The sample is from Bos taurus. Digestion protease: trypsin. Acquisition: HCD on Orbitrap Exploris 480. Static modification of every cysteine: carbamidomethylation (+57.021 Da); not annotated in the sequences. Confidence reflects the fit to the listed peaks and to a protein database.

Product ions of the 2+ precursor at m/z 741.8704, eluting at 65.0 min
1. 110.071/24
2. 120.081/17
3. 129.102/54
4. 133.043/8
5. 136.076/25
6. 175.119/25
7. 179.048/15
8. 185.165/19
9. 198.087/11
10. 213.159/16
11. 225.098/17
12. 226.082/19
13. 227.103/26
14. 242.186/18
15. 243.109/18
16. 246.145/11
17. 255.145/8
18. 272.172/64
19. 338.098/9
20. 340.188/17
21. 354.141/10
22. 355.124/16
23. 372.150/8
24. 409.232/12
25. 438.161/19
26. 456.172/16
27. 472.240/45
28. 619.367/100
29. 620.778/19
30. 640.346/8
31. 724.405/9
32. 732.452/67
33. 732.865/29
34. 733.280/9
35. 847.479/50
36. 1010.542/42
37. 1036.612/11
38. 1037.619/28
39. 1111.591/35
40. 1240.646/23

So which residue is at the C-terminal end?
Arginine (R)

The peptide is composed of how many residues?
Peptide length = 12 residues.

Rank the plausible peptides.
QNETYDLPLHPR [99%]

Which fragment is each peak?
mz,ion
110.071,Imm-H
136.076,Imm-Y
175.119,y1
225.098,b2-H2O
226.082,b2-NH3
243.109,b2
255.145,y2-NH3
272.172,y2
354.141,b3-H2O
355.124,b3-NH3
372.150,b3
409.232,y3
456.172,b4-NH3
619.367,y5
732.452,y6
732.865,parent-H2O²⁺
733.280,b6-H2O
847.479,y7
1010.542,y8
1111.591,y9

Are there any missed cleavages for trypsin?
Missed cleavages: none.

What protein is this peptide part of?
Retinal-specific phospholipid-transporting ATPase ABCA4 (ABCA4, F1MWM0), residues 2250 to 2261.

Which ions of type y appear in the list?
y1, y2, y3, y5, y6, y7, y8 and y9.